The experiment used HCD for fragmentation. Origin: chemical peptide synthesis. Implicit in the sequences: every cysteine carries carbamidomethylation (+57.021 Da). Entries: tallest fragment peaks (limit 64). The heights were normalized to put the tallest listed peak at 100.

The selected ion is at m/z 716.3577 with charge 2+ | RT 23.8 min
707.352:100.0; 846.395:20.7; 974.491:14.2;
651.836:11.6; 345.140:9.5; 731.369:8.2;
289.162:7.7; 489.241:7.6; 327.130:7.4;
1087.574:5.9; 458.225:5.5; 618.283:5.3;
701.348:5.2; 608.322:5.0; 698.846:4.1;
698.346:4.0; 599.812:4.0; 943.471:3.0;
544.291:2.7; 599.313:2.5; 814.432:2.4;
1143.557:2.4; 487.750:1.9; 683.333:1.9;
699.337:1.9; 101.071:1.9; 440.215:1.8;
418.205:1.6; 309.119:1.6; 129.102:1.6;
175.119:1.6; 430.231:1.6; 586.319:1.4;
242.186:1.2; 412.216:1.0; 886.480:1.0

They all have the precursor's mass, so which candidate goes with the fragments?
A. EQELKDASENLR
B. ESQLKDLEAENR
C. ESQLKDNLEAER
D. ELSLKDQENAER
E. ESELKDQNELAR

Choice B (ESQLKDLEAENR). Ion types: b and y; matched: 2 for A, 20 for B, 13 for C, 6 for D and 3 for E.

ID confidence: 0.99
Fragment matches: y1 (175.12), y2 (289.16), y3 (418.21), y4 (489.24), y5 (618.28), y6 (731.37), y7 (846.40), y8 (974.49), y8++ (487.75), y9 (1087.57), y9++ (544.29), y10++ (608.32), y11++ (651.84), b3 (345.14), b4 (458.23), b5 (586.32), b6 (701.35), b7 (814.43), b8 (943.47), b10 (1143.56), y10-H2O++ (599.31), y10-NH3++ (599.81), b3-H2O (327.13), b4-H2O (440.22), b6-H2O (683.33), a4 (430.23), parent-H2O++ (707.35), int(LK) (242.19), imm(Q) (101.07)